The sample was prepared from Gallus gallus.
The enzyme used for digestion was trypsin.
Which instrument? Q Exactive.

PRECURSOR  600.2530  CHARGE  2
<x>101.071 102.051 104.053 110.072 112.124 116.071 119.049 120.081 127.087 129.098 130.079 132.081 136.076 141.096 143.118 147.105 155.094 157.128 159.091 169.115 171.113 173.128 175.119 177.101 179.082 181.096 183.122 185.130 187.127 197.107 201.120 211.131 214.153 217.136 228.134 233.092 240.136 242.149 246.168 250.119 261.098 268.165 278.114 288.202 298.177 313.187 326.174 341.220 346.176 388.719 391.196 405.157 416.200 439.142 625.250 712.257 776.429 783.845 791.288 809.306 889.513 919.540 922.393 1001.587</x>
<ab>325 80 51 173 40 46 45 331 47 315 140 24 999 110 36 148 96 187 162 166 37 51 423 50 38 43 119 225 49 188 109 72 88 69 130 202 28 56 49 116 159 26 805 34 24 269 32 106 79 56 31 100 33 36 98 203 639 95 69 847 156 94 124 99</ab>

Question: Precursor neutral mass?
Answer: 1198.491 Da. Working: subtract the proton mass 1.00728 from the m/z, then multiply by 2.

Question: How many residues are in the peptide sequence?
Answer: Its length is 9 residues.

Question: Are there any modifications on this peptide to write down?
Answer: Yes: methylthio (MMTS) blocking on C7.

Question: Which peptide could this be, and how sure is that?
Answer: YNLPSWC(+45.99)DR
Confidence in the match: 99%

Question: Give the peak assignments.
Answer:
175.119: y1
439.142: y3
712.257: y5
809.306: y6
405.157: y6++
922.393: y7
278.114: b2
391.196: b3
791.288: y6-H2O
250.119: a2
298.177: internal-LPS
136.076: imm(Y)
159.091: imm(W)

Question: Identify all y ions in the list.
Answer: y1, y3, y5, y6 and y7.

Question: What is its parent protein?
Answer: phosphatidylinositol-3,4,5-trisphosphate 5-phosphatase (INPP5D, A0A8V0ZTL7), residues 665 to 673.

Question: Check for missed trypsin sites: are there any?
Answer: Zero.

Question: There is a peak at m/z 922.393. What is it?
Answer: That peak, m/z 922.393, is y7: the last 7 residues (LPSWCDR), charge 1+.